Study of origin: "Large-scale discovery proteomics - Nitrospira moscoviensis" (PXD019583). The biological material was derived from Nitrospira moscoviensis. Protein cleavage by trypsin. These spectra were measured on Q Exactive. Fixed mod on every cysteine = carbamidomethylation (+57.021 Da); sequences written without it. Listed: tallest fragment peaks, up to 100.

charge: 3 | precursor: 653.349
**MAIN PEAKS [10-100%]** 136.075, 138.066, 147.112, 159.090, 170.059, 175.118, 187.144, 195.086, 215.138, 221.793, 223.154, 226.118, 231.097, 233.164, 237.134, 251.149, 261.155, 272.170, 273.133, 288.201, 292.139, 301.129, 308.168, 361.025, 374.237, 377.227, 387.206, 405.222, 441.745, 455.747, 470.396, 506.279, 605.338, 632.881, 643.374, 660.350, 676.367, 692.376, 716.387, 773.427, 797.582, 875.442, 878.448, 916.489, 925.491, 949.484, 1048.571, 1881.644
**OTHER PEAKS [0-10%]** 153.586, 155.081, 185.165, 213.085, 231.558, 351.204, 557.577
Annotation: 147.11 y1, 155.08 b2, 159.09 imm(W), 261.16 y2, 292.14 b3, 308.17 int(GHI), 374.24 y3, 377.23 a4, 387.21 b4-H2O, 405.22 b4, 455.75 b9^2+, 605.34 int(PSAIHV), 660.35 b7, 692.38 y6, 773.43 b8, 878.45 y7, 949.48 y8
Plausible peptides:
* PGHIPSAIHVAWNGFLNK (prob. 99%)
Elemental formula: C92H136N26O22
Monoisotopic mass: 1957.0323 Da
Intensity explained: 41%
Bond coverage: 12 of 17
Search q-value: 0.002
Neutral mass: 1957.025 Da